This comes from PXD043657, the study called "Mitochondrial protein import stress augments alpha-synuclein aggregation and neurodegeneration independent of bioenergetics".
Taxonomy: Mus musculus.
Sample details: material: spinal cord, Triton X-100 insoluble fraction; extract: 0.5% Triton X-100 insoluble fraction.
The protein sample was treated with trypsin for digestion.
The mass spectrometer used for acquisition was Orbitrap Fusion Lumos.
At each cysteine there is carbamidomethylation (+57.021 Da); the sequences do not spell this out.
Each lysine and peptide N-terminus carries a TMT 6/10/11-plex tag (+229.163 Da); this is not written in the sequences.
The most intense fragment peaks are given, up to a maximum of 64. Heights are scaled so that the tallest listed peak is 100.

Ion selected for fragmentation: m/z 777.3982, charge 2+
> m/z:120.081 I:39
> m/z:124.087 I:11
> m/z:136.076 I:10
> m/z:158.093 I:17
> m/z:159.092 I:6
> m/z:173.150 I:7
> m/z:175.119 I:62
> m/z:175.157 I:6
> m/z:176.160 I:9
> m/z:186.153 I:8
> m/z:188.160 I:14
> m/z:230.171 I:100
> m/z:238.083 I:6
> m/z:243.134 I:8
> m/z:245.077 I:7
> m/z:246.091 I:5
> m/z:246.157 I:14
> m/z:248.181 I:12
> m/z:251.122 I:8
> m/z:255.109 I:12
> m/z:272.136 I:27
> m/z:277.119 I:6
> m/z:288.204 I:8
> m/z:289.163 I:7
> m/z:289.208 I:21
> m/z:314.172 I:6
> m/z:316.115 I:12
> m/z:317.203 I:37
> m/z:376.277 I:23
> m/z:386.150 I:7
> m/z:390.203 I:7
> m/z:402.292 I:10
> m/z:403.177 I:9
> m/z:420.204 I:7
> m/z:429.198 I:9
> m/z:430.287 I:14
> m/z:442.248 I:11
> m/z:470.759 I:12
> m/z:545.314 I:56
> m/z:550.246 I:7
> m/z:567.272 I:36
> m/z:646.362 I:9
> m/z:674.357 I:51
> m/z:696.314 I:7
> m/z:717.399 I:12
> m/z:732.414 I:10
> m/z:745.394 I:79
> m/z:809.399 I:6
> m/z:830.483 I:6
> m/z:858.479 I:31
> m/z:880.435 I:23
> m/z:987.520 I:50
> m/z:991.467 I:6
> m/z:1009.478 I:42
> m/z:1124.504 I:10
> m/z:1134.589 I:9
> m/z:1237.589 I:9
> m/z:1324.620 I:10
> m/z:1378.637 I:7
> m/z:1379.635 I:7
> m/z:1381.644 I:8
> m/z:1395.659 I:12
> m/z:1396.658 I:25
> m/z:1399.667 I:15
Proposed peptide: SLDEAIEFMNR (very high)
Mods: only the fixed ones
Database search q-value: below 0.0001
Source protein: Aldehyde dehydrogenase family 3 member B1 (Aldh3b1, Q80VQ0)
Protein positions: 347-357
Organism: Mus musculus
Residues whose order the peaks leave open: none
Annotated peaks: 230.171 tag ion; 745.394 b5; 175.119 y1; 545.314 b3; 674.357 b4; 987.520 b7; 1009.478 y8; 120.081 imm(F); 317.203 b1; 567.272 y4; 858.479 b6; 272.136 y2-NH3; 880.435 y7; 289.208 a1; 158.093 y1-NH3; 430.287 b2; 717.399 a5; 316.115 internal DEA; 1124.504 y9; 402.292 a2; 403.177 y3-NH3; 429.198 internal LDEA; 1134.589 b8; 646.362 a4; 1237.589 y10; 243.134 internal IE; 420.204 y3; 289.163 y2; 245.077 internal DE; 550.246 y4-NH3; 696.314 y5; 390.203 internal IEF; 809.399 y6; 830.483 a6; 991.467 y8-H2O; 314.172 internal EAI; 277.119 internal EF; 246.091 internal MN